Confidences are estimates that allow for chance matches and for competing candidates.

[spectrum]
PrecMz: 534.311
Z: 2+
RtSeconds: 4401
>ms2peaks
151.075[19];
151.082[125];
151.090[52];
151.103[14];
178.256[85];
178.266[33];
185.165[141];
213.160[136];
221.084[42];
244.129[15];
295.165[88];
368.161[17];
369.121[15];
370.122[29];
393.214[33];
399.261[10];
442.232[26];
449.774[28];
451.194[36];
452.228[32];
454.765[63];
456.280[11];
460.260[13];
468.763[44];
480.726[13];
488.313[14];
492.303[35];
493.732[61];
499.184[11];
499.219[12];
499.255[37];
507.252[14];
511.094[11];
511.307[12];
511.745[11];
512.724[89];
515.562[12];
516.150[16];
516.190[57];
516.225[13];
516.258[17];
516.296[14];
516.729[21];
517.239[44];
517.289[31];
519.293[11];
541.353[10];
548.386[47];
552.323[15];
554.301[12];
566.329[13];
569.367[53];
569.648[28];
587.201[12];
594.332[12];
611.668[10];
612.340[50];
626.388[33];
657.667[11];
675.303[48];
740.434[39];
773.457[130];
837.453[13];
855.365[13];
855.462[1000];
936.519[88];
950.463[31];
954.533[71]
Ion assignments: 295.17 [y2]; 442.23 [y3]; 499.26 [y4]; 612.34 [y5]; 740.43 [y6]; 855.46 [y7]; 954.53 [y8]; 213.16 [b2]; 456.28 [b4]; 569.37 [b5]; 626.39 [b6]; 773.46 [b7]; 936.52 [b8]; 468.76 [b8(2+)]; 837.45 [y7-H2O]; 185.17 [a2]; 244.13 [internal-DK]; 368.16 [internal-GFY]
Sequences that fit:
  IVDKIGFYL, probability 0.99
Modified residues: none
Molecular formula: C53H82N10O13
Theoretical neutral mass: 1066.6063 Da
Intensity explained: 59%
Protein: Importin-7 (IPO7, O95373)
Measured neutral mass: 1066.607 Da

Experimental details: The sample material stems from Homo sapiens. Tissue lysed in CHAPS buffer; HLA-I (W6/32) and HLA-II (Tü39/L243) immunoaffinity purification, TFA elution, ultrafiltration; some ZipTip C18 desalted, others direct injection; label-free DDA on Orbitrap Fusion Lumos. Conditions of this sample: material: brain tumor tissue; clinical group: medulloblastoma; extract: HLA class I immunoprecipitation (W6/32). The analysis was done without digesting the sample with a protease. The measurements used Orbitrap Fusion Lumos as the mass spectrometer and CID for fragmentation.